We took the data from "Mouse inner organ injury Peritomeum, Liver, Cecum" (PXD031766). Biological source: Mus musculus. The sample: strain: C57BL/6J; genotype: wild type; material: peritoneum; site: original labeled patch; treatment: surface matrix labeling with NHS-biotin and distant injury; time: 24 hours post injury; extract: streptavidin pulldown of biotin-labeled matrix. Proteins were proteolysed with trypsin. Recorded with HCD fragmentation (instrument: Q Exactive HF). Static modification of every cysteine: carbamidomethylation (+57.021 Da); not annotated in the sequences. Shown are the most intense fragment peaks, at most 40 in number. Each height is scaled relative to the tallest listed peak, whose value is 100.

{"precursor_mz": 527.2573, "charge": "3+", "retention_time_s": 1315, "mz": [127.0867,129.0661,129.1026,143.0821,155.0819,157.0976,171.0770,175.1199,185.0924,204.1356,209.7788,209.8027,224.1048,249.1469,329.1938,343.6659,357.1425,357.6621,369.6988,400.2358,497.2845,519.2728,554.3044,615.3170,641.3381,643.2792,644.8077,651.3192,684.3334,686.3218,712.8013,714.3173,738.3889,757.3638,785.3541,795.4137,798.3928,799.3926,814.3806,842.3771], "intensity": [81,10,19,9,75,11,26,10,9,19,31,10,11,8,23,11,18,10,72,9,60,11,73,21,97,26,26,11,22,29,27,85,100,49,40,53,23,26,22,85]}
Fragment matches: {"127.0867": "int(GP-CO)", "129.0661": "int(AG)", "143.0821": "int(AA)", "155.0819": "int(GP)", "157.0976": "int(PS-CO)", "175.1199": "y1", "185.0924": "int(PS)", "249.1469": "y5 2+", "329.1938": "y3", "357.6621": "b8 2+", "369.6988": "y8 2+", "400.2358": "y4", "497.2845": "y5", "554.3044": "y6", "641.3381": "y7", "643.2792": "b7", "686.3218": "a8", "714.3173": "b8", "738.3889": "y8", "757.3638": "a9", "785.3541": "b9", "795.4137": "y9", "814.3806": "a10", "842.3771": "b10"}
Peptide matches:
1) GDRGEAGAAGPSGPAGPR, 0.99
Mods: none | Chemical formula: C63H102N24O24 | Explained intensity: 77% | Cleavages seen: 10 of 17